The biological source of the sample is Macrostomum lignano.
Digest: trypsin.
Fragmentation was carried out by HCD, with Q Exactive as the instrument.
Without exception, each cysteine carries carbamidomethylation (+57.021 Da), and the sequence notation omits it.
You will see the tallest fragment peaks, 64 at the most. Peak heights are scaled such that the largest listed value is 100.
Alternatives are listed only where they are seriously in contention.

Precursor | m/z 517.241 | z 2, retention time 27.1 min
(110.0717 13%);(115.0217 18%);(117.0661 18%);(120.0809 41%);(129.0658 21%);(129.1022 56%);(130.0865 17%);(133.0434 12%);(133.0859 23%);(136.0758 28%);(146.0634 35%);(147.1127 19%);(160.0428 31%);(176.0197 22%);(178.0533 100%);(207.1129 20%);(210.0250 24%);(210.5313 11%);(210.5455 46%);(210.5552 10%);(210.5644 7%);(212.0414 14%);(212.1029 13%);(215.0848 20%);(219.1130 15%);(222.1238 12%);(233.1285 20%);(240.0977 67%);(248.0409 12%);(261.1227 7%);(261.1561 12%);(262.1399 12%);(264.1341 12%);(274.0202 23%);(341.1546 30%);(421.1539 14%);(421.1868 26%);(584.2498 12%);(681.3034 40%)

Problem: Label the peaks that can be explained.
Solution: 147.11 (y1 +K) | 261.16 (y2 +N) | 421.19 (y3 +C) | 584.25 (y4 +Y) | 681.30 (y5 +P) | 341.15 (y5++) | 240.10 (b2 +(pyro)-QQ) | 129.10 (y1-H2O) | 130.09 (y1-NH3) | 212.10 (a2) | 421.15 (int PYC) | 133.04 (imm. C(cam)) | 136.08 (imm. Y)

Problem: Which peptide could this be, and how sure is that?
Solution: (pyro)-QQLPYCNK
Assignment confidence: 0.99

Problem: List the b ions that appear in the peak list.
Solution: b2.